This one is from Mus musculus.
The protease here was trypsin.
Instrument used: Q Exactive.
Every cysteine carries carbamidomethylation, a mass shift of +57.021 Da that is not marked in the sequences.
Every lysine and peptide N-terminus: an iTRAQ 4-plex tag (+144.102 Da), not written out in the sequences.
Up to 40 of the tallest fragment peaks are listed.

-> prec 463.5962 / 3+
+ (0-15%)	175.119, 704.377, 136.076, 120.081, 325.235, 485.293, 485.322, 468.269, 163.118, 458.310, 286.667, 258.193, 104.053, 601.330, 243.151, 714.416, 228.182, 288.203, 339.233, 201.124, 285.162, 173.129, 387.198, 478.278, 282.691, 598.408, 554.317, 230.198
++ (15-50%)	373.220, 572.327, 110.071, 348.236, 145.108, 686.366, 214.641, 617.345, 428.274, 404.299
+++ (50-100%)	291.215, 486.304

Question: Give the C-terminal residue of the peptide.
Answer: Lysine (K)

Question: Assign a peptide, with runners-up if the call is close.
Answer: IDLMSISGHK
Estimated confidence: secure

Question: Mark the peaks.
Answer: immonium M at 104.05; immonium H at 110.07; intact tag at 145.11; SI-CO internal at 173.13; SI internal at 201.12; y2++ at 214.64; a1 at 230.20; y3++ at 243.15; b1 at 258.19; y4++ at 286.67; y1 at 291.22; b2 at 373.22; y2 at 428.27; a3 at 458.31; y3-NH3 at 468.27; y3 at 485.29; b3 at 486.30; y4-H2O at 554.32; y4 at 572.33; b4 at 617.35; b5-H2O at 686.37; b5 at 704.38

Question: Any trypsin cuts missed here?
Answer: Missed cleavages: none.

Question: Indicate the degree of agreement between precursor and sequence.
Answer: The error is -5.0 ppm, given a calculated m/z of 463.5985.

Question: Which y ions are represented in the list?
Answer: y1, y2, y3 and y4.

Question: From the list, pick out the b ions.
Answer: b1, b2, b3, b4 and b5.